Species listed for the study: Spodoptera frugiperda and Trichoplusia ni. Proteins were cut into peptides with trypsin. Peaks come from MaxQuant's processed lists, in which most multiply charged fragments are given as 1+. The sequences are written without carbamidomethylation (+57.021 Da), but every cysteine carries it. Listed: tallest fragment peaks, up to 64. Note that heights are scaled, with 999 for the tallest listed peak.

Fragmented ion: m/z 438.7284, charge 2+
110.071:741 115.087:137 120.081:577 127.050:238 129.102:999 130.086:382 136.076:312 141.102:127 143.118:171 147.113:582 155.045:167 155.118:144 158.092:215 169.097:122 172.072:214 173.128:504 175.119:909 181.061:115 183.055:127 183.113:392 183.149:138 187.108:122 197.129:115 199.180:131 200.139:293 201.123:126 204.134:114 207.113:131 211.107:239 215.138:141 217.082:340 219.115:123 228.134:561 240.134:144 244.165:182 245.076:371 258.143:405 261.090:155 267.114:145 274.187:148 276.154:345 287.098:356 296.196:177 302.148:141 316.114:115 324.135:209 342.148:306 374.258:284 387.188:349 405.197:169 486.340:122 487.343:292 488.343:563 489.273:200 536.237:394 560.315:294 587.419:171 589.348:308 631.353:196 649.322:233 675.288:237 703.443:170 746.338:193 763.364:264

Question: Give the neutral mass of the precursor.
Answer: Taking the proton mass 1.00728 off the m/z and then multiplying by 2 gives 875.442 Da.

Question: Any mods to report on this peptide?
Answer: No, nothing to report.

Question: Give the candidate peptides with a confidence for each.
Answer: LNIMEEK
Match probability: 99%

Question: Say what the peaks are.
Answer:
m/z 129.102: y1-18
m/z 130.086: y1-17
m/z 147.113: y1
m/z 200.139: a2
m/z 211.107: b2-17
m/z 228.134: b2
m/z 258.143: y2-18
m/z 276.154: y2
m/z 387.188: y3-18
m/z 405.197: y3
m/z 536.237: y4
m/z 649.322: y5
m/z 746.338: y6-17
m/z 763.364: y6

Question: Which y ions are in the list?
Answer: y1, y2, y3, y4, y5 and y6.

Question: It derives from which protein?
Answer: UDP-glucuronic acid decarboxylase 1 (LOC118262661, A0A9R0DUD6, Spodoptera frugiperda), residues 88 to 94.

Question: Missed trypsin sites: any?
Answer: It has none.

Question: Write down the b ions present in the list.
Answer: b2.